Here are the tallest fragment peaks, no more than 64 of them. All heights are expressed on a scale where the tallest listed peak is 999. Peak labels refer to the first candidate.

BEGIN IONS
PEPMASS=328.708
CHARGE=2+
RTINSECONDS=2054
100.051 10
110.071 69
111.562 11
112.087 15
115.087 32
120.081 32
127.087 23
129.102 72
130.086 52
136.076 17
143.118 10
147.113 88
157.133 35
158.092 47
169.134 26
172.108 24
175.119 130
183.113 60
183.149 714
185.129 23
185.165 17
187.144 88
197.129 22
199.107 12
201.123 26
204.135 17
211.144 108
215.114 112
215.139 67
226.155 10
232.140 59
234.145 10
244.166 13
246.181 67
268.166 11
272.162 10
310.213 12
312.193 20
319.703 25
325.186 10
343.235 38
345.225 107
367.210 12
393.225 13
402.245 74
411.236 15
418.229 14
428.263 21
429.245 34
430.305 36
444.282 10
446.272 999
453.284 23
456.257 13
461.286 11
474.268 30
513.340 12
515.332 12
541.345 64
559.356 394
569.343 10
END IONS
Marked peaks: y_1 +K 147.113; y_2 +G 204.135; y_5 +GKG 446.272; b_2 +LP 211.144; b_3 +G 268.166; b_5 +KG 453.284; y_1-H2O 129.102; y_1-NH3 130.086; y_5-NH3 429.245; a_2 183.149; parent-H2O(2+) 319.703
Assignment: LPGKGGK, 70%; PLGKGGK, 15%

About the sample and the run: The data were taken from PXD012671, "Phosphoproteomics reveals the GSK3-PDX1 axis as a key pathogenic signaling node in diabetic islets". The study covers Homo sapiens and Mus musculus. Protease for the digest: trypsin. The fragmentation method was HCD, and the measurements were made on Q Exactive.